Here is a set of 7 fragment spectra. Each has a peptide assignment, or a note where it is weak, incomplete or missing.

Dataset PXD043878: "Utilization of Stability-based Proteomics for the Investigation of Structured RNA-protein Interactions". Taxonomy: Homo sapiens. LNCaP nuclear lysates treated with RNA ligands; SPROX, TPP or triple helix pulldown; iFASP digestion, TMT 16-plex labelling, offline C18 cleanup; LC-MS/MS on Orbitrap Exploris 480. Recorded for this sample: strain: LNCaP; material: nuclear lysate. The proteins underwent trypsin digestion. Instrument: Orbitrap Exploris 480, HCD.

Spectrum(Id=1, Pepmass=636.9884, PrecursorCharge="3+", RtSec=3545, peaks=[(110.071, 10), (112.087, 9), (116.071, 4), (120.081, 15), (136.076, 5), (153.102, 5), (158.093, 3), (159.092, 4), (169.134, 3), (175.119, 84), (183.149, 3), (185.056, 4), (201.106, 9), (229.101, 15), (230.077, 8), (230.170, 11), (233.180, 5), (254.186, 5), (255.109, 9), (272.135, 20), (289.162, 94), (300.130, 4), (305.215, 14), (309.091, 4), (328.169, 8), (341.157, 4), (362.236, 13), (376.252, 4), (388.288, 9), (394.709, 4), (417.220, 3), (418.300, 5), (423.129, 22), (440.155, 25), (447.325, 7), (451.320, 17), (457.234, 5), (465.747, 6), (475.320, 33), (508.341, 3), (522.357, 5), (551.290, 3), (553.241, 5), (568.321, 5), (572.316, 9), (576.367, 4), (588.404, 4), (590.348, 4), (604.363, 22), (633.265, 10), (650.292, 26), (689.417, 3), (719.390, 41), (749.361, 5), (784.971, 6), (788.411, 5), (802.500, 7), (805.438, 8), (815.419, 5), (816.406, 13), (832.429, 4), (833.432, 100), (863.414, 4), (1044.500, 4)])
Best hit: (tmtpro)-GIEDNPMVVPLC(triox)NR 90%
PTMs: a TMTpro tag on the N-terminus and trioxidation on C12; Taxon: Homo sapiens
Matched peaks:
ion	m/z
imm R-NH3	112.087
y1-NH3	158.093
y1	175.119
internal PM-CO	201.106
internal PM	229.101
internal DN	230.077
y2-NH3	272.135
y2	289.162
intact tag	305.215
internal PMV	328.169
b1	362.236
y3-NH3	423.129
y3	440.155
a2	447.325
b2	475.320
y4	553.241
a3	576.367
b3	604.363
y5-NH3	633.265
y5	650.292
b4	719.390
y6	749.361
a5	805.438
b5-H2O	815.419
b5-NH3	816.406
b5	833.432
b7-NH3	1044.500

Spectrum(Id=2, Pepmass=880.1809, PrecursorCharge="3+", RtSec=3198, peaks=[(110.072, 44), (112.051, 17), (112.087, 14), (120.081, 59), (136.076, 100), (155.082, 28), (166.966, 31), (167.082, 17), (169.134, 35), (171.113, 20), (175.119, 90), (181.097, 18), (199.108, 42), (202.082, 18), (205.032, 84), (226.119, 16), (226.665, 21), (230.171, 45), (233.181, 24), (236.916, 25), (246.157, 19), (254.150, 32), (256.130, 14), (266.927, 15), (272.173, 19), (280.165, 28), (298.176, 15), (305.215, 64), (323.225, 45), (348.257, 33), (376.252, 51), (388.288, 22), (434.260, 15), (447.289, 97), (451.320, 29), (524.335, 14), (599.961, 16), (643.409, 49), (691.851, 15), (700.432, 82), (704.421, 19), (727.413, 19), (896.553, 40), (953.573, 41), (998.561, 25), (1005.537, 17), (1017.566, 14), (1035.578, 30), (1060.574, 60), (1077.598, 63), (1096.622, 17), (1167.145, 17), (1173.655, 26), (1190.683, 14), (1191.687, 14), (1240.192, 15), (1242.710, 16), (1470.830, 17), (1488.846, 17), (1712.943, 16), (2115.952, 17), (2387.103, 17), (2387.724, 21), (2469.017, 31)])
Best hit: (tmtpro)-AAPVGPVGPTPTVLPMGAPVPRPR 90%
PTMs: a TMTpro tag on the N-terminus; Taxon: Homo sapiens
Matched peaks:
ion	m/z
imm R-NH3	112.087
y1	175.119
internal GAP	226.119
internal PVG	254.150
internal GPT	256.130
y2	272.173
internal PTV-H2O	280.165
internal PTV	298.176
intact tag	305.215
a1	348.257
b1	376.252
b2	447.289
b4	643.409
b5	700.432
y6-NH3	704.421
b7	896.553
b8	953.573
y20^2	998.561
y10-NH3	1060.574
y10	1077.598
y22^2	1096.622
y11-NH3	1173.655
y11	1190.683
y11 isotope	1191.687
y14-NH3	1470.830

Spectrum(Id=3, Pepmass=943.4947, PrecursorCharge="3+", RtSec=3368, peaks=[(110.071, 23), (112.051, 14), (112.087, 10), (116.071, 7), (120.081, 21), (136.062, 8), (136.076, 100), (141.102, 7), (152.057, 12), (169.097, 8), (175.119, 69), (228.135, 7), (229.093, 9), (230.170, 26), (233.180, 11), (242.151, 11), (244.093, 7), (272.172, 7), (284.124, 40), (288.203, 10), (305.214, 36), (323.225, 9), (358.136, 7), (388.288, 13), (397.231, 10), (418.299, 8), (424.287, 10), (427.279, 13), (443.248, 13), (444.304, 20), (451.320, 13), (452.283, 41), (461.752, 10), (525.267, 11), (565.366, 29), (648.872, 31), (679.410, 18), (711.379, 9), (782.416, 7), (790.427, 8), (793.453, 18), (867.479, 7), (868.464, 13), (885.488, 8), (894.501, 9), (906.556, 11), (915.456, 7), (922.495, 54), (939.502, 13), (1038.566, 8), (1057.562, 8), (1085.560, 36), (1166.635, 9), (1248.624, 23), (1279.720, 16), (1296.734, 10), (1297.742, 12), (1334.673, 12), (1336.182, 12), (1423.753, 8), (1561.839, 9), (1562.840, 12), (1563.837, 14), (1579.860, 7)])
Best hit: (tmtpro)-FINNEYYPADLQVAPTQDLRR as its M+1 isotope 99%
PTMs: a TMTpro tag on the N-terminus; Taxon: Homo sapiens
Matched peaks:
ion	m/z
imm R-NH3	112.087
imm F	120.081
imm Y	136.076
internal PA-CO	141.102
internal PA	169.097
y1	175.119
internal IN	228.135
internal NN	229.093
internal LQ	242.151
internal NE	244.093
internal PAD	284.124
intact tag	305.214
internal NNE	358.136
a1	424.287
y3-NH3	427.279
y7^2	443.248
y3	444.304
b1	452.283
internal PADLQ	525.267
b2	565.366
y11^2	648.872
b3	679.410
internal PTQDLR	711.379
y14^2	790.427
b4	793.453
y7-H2O	867.479
y7-NH3	868.464
y7	885.488
a5	894.501
b5	922.495
y8-NH3	939.502
y9-NH3	1038.566
a6	1057.562
b6	1085.560
y10-NH3	1166.635
b7	1248.624
y11-NH3	1279.720
y11	1296.734
y11 isotope	1297.742
y14-H2O	1561.839
y14-NH3	1562.840
y14-NH3 isotope	1563.837
y14	1579.860

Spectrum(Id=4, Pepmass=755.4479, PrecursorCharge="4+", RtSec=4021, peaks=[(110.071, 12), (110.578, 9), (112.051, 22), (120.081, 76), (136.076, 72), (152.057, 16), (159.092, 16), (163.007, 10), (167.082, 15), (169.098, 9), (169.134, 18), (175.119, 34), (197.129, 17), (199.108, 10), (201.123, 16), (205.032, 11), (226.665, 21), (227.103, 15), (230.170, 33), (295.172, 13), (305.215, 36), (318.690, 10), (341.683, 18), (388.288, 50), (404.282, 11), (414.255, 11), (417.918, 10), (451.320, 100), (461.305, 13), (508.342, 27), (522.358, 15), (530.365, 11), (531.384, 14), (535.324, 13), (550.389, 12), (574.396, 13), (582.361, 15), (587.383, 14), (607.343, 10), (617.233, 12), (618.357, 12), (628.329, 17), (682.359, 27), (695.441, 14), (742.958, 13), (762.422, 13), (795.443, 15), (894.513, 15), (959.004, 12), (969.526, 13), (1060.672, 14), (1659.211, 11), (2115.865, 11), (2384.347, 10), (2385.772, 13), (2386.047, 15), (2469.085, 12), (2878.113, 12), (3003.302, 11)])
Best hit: (tmtpro)-VMM(ox)LVYPEELK(tmtpro)PVLTQAK(tmtpro) as its M+1 isotope 90%
PTMs: a TMTpro tag on the N-terminus, oxidation on M3, a TMTpro tag on K11 and a TMTpro tag on K18; Taxon: Homo sapiens
Matched peaks:
ion	m/z
imm Y	136.076
intact tag	305.215
b1	404.282
y1	451.320
y2	522.358
b2	535.324
b3-CH4SO	618.357
b3	682.359
b4	795.443
b5	894.513
y7	1060.672

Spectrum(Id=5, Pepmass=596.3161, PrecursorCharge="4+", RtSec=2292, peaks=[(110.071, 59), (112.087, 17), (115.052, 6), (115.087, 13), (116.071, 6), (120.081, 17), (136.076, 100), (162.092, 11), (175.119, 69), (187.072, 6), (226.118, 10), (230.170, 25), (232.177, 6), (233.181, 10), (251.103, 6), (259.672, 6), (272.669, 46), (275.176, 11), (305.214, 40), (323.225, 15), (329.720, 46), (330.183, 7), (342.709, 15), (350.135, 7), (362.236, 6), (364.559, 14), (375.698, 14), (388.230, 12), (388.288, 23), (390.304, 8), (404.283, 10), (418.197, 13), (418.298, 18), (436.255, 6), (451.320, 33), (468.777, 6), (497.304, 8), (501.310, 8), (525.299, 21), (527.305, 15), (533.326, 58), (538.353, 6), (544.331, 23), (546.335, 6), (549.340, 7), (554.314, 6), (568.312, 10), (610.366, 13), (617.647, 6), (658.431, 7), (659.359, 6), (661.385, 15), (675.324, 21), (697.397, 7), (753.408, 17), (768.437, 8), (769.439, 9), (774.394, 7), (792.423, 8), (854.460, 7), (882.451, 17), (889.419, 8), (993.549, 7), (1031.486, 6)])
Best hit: (tmtpro)-IDYGEYMDK(tmtpro)N(deam)NVRR 99%
PTMs: a TMTpro tag on the N-terminus, a TMTpro tag on K9 and deamidation on N10; Taxon: Homo sapiens
Matched peaks:
ion	m/z
imm R-NH3	112.087
imm Y	136.076
y1	175.119
y4^2	272.669
intact tag	305.214
y5^2	330.183
internal YGE	350.135
y6^3	364.559
a1	390.304
b1	418.298
y4-NH3	527.305
b2	533.326
y4	544.331
y6^2	546.335
y5	659.359
b4	753.408
a5	854.460
b5	882.451

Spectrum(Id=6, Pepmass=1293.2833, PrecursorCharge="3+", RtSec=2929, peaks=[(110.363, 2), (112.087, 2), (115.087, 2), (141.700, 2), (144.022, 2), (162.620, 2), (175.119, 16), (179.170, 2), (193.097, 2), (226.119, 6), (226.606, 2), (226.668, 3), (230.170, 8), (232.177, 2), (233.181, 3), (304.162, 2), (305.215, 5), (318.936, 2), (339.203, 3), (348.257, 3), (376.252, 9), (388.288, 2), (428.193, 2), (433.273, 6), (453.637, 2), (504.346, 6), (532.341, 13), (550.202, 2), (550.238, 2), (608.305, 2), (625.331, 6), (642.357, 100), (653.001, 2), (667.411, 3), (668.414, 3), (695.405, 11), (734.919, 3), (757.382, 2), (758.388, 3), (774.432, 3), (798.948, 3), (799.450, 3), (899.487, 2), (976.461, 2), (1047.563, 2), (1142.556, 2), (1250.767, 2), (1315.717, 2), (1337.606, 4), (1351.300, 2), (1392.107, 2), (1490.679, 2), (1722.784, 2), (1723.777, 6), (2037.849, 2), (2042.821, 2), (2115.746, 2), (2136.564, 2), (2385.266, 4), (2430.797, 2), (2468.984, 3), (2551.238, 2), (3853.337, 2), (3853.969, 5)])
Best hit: (tmtpro)-AGVYPEK(tmtpro)DQAEN(deam)EDGAQENTFSMDPQLER 40%; else (tmtpro)-AGVYPEK(tmtpro)DQAENEDGAQENTFSMDPQLER as its M+1 isotope 30%; else (tmtpro)-AGVYPEK(tmtpro)DQ(deam)AENEDGAQENTFSMDPQLER 10%
Taxon: Homo sapiens
Matched peaks, assuming the first:
ion	m/z
imm R-NH3	112.087
y1	175.119
internal PQ	226.119
y2	304.162
intact tag	305.215
internal PQL	339.203
a1	348.257
b1	376.252
b2	433.273
a3	504.346
b3	532.341
y5-NH3	625.331
y5	642.357
a4	667.411
b4	695.405
b8^2	734.919
y6	757.382
internal PEK(tmtpro)D	774.432
b9^2	798.948
b9^2 isotope	799.450
b16^2	1142.556
y11	1337.606
y15	1722.784

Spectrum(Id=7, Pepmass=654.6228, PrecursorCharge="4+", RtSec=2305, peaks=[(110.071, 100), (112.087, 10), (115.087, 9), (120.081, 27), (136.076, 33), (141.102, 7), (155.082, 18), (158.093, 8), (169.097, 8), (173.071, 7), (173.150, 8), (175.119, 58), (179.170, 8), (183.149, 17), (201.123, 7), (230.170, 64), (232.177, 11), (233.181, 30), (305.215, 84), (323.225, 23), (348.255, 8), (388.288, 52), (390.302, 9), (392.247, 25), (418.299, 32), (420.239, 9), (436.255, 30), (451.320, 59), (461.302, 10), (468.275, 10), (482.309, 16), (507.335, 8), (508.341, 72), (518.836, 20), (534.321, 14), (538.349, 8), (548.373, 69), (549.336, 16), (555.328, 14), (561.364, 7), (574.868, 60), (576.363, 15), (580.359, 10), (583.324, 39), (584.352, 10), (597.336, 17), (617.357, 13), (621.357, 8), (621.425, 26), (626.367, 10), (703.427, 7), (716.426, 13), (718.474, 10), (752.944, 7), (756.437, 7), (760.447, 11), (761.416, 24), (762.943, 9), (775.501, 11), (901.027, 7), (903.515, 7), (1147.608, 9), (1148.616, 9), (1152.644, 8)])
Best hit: (tmtpro)-SPQVK(tmtpro)PASTMGM(ox)GPLGK(tmtpro) as its M+1 isotope 55%; else (tmtpro)-SPQVK(tmtpro)PASTM(ox)GMGPLGK(tmtpro) as its M+1 isotope 45%
Same sequence; the site is what is uncertain.
Taxon: Homo sapiens
Matched peaks, assuming the first:
ion	m/z
intact tag	305.215
b1	392.247
y1	451.320
a2	461.302
y2	508.341
b5^2	574.868
b3	617.357
y3	621.425
b4	716.426
y4	718.474
y5	775.501